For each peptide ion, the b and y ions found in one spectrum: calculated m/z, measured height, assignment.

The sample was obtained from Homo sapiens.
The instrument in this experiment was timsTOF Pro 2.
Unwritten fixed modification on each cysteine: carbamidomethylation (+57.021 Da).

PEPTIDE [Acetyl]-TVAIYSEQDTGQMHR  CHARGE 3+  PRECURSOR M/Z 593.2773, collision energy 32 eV
312.178	3408 = y2
422.690	4192 = y7^2
443.218	5742 = y3
486.719	6123 = y8^2
551.241	4326 = y9^2
571.277	2152 = y4
594.757	10000 = y10^2
628.298	1929 = y5
729.346	2781 = y6
844.373	3318 = y7
972.432	5293 = y8

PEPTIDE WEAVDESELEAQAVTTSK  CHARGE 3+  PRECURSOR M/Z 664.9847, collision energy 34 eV
316.129	3760 = b2
335.193	4360 = y3
387.166	4248 = b3
436.240	6313 = y4
486.235	6089 = b4
524.288	5791 = y10^2
535.309	5864 = y5
601.262	4136 = b5
606.346	5601 = y6
730.304	4399 = b6
734.404	8721 = y7
754.360	4624 = y14^2
805.441	10000 = y8
817.336	4587 = b7
934.484	5073 = y9
946.379	4172 = b8
1047.568	3684 = y10
1059.463	3572 = b9
1188.505	3196 = b10

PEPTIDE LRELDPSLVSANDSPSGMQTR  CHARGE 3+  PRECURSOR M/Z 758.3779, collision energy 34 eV
270.192	4021 = b2
276.167	4207 = y2
388.690	5498 = y7^2
404.225	3728 = y3
432.206	7896 = y8^2
462.761	6753 = b8^2
512.295	5278 = b9^2
512.319	4207 = b4
535.266	6714 = y4
546.741	1808 = y10^2
555.811	7158 = b10^2
582.259	8413 = y11^2
591.330	6382 = b11^2
592.287	4207 = y5
625.775	3948 = y12^2
627.346	10000 = b5
648.351	5166 = b12^2
675.309	6606 = y13^2
679.319	3284 = y6
705.865	7788 = b13^2
749.381	4243 = b14^2
776.372	7749 = y7
811.431	3689 = b7
863.404	4648 = y8
881.407	5166 = y17^2
924.515	7417 = b8
978.431	5903 = y9
1023.583	3728 = b9
1092.474	4097 = y10
1110.615	2693 = b10
1163.511	3542 = y11
1181.652	2214 = b11
1250.543	3137 = y12
1349.611	3210 = y13

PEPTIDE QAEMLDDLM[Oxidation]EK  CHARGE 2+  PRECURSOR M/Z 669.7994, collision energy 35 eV
329.146	10000 = b3
423.191	7339 = y3
460.186	4390 = b4
536.275	6187 = y4
573.270	8994 = b5
651.302	6689 = y5
688.297	6113 = b6
766.329	8203 = y6
879.413	8633 = y7
1010.453	7124 = y8
1139.496	4316 = y9
1210.533	4460 = y10

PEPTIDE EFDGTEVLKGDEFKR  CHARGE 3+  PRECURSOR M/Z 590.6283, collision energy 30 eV
440.238	7114 = y7^2
496.780	7739 = y8^2
546.314	5522 = y9^2
579.325	2888 = y4
610.835	8452 = y10^2
661.359	6401 = y11^2
689.870	4351 = y12^2
747.383	10000 = y13^2
751.373	3975 = y6
820.918	4226 = y14^2
879.468	6860 = y7

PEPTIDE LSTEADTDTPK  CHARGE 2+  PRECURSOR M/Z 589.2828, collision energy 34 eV
345.213	4622 = y3
431.214	3723 = b4
460.240	5825 = y4
561.288	3518 = y5
676.315	10000 = y6
747.352	9688 = y7
833.352	3655 = b8
876.395	8071 = y8
934.400	1655 = b9
977.442	5449 = y9
1064.474	1379 = y10

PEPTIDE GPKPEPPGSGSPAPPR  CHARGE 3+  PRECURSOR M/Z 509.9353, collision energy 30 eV
272.172	3914 = y2
303.666	4912 = b6^2
341.188	2000 = y7^2
352.192	3523 = b7^2
369.224	3870 = y3
424.219	3303 = b9^2
440.262	3696 = y4
452.730	2456 = b10^2
509.272	2651 = b5
510.267	10000 = y11^2
537.314	5913 = y5
606.325	2566 = b6
624.346	3325 = y6
681.368	2327 = y7
760.399	1587 = b8
768.400	2087 = y8
825.421	2196 = y9
847.431	1522 = b9
904.452	1761 = b10
922.474	2108 = y10
991.484	2588 = b11
1159.574	2347 = b13

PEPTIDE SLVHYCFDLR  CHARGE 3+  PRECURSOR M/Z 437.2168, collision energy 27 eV
288.203	9824 = y2
403.230	6646 = y3
437.251	7456 = b4
550.298	7686 = y4
555.263	10000 = y8^2
611.805	8384 = y9^2
710.329	4797 = y5
873.392	5781 = y6

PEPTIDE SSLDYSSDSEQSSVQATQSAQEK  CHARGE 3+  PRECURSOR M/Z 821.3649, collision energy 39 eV
276.155	5396 = y2
403.182	6274 = b4
404.214	3472 = y3
475.251	5439 = y4
562.283	8496 = y5
566.246	1674 = b5
588.796	6484 = y11^2
653.278	7407 = b6
690.342	6357 = y6
791.389	10000 = y7
855.337	3557 = b8
862.427	3765 = y8
990.485	5020 = y9
1030.456	5396 = y19^2
1071.411	3516 = b10
1089.553	5020 = y10
1176.585	3223 = y11
1263.618	5522 = y12

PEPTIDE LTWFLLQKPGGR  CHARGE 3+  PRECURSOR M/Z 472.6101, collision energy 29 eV
378.230	7915 = y7^2
386.215	5469 = y4
434.772	4316 = y8^2
508.306	7734 = y9^2
514.310	3884 = y5
548.287	6440 = b4
592.845	7051 = b10^2
601.346	5503 = y10^2
642.368	3345 = y6
651.870	8203 = y11^2
755.452	10000 = y7
868.536	3201 = y8
1015.605	3777 = y9

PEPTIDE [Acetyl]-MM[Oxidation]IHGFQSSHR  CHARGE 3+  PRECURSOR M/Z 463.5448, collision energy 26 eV
243.625	6948 = y4^2
312.178	2942 = y2
399.210	7314 = y3
478.228	6689 = y8^2
486.242	7866 = y4
534.770	5439 = y9^2
608.288	10000 = y10^2
614.300	4707 = y5
761.369	3088 = y6
775.327	3970 = b6
818.390	5698 = y7
955.449	3604 = y8

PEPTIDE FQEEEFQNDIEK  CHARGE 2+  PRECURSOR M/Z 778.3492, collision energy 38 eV
276.134	5693 = b2
405.177	10000 = b3
534.219	6523 = b4
663.262	8564 = b5
746.368	2869 = y6
810.330	4216 = b6
893.436	5913 = y7
1022.479	7607 = y8
1151.521	5693 = y9
1280.543	2261 = b10
1280.564	2869 = y10

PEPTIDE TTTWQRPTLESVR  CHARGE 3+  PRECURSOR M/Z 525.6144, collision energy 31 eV
304.150	1146 = b3
361.219	3218 = y3
436.225	1895 = b7^2
479.277	2118 = y8^2
490.262	1576 = y4
543.291	3440 = b9^2
543.307	3359 = y9^2
603.346	2947 = y5
636.346	4856 = y10^2
686.870	10000 = y11^2
704.394	1242 = y6
737.394	3264 = y12^2
801.446	3486 = y7

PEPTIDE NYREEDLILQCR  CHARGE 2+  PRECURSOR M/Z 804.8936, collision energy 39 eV
692.300	5000 = b5
802.460	3999 = y6
807.327	10000 = b6
917.487	5669 = y7
920.411	5391 = b7
1046.530	6055 = y8
1175.573	6831 = y9